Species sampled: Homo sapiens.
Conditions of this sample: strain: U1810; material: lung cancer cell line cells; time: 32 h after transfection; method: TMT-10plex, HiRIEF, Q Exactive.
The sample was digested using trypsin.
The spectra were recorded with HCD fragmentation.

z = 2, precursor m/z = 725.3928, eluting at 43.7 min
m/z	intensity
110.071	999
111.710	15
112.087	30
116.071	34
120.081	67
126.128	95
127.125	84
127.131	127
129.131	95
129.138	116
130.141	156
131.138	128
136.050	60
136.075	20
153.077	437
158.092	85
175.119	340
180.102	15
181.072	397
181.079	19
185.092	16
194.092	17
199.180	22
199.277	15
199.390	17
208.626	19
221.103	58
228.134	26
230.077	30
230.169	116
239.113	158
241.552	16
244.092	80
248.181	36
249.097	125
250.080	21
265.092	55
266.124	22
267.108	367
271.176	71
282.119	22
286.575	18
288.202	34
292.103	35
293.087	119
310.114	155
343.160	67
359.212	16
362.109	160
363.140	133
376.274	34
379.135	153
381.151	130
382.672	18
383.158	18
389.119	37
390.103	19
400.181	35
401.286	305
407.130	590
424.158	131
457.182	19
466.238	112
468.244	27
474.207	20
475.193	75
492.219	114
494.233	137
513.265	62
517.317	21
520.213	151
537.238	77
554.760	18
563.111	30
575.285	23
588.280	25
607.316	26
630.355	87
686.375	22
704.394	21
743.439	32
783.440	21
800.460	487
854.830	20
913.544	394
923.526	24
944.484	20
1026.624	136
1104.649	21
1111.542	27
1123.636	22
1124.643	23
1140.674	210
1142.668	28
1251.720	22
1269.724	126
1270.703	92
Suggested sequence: [+43.0058]-HENIIGINDIIR
Certainty: very high
Close rivals: none close
Molecular formula: C62H104N20O20 | Theoretical neutral mass: 1448.7736 Da | Matched intensity: 59% | Bond coverage: 10 of 11 | Order not shown by the fragments: N8-D9
Fragment assignments: 110.071: imm H; 112.087: imm R-17; 153.077: a1; 158.092: y1-17; 175.119: y1; 181.072: b1; 228.134: int. NI; 230.077: int. ND; 244.092: int. EN; 271.176: y2-17; 282.119: a2; 288.202: y2; 292.103: b2-18; 310.114: b2; 343.160: int. IND; 400.181: int. GIND; 401.286: y3; 407.130: b3-17; 424.158: b3; 520.213: b4-17; 537.238: b4; 630.355: y5; 743.439: y6; 783.440: y7-17; 800.460: y7; 913.544: y8; 1026.624: y9; 1123.636: y10-17; 1124.643: y10-17 isotope; 1140.674: y10; 1269.724: y11